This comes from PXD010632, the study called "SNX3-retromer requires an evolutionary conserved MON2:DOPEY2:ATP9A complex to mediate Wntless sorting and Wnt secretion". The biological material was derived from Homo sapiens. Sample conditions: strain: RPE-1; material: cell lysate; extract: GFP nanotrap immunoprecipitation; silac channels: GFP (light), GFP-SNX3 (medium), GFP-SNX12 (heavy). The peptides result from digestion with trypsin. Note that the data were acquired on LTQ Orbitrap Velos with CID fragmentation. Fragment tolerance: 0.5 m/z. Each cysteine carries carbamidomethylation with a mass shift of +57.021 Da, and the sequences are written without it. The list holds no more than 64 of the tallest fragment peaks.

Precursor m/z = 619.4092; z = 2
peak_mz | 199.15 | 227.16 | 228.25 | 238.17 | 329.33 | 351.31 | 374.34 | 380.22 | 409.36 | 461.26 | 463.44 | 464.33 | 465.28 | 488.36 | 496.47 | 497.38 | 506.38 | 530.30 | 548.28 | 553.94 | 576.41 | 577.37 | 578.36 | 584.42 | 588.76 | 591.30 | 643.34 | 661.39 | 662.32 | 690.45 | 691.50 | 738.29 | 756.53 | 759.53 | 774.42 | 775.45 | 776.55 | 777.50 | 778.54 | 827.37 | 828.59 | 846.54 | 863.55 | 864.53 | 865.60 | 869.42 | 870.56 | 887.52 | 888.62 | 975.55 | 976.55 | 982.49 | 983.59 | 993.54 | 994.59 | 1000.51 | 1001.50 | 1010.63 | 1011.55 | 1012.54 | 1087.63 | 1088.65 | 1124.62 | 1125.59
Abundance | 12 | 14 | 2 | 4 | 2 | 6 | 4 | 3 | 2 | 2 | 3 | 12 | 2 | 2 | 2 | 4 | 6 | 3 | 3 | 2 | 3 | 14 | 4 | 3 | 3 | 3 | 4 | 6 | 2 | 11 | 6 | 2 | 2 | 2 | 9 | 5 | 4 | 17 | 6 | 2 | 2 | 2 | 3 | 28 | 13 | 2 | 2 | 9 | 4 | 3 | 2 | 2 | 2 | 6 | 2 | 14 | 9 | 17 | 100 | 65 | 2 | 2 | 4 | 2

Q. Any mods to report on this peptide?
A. Yes. On the peptide: a SILAC label on K11.

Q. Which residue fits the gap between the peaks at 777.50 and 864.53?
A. The step is 87.03; serine (S) has residue mass 87.03 and matches it.

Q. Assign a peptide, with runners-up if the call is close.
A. {"ILFSSLILISK[Label:2H(4)]": "99%"}

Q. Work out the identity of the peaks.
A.
199.15 → a2
227.16 → b2
238.17 → y2
351.31 → y3
374.34 → b3
461.26 → b4
464.33 → y4
465.28 → y4 iso1
506.38 → y9^2
530.30 → b5-H2O
548.28 → b5
577.37 → y5
578.36 → y5 iso1
643.34 → b6-H2O
661.39 → b6
662.32 → b6 iso1
690.45 → y6
691.50 → y6 iso1
756.53 → b7-H2O
759.53 → y7-H2O
774.42 → b7
775.45 → b7 iso1
777.50 → y7
778.54 → y7 iso1
846.54 → y8-H2O
864.53 → y8
865.60 → y8 iso1
869.42 → b8-H2O
887.52 → b8
888.62 → b8 iso1
993.54 → y9-H2O
1000.51 → b9
1001.50 → b9 iso1
1011.55 → y9
1012.54 → y9 iso1
1087.63 → b10
1124.62 → y10
1125.59 → y10 iso1

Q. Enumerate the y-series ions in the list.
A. y2, y3, y4, y5, y6, y7, y8, y9 and y10.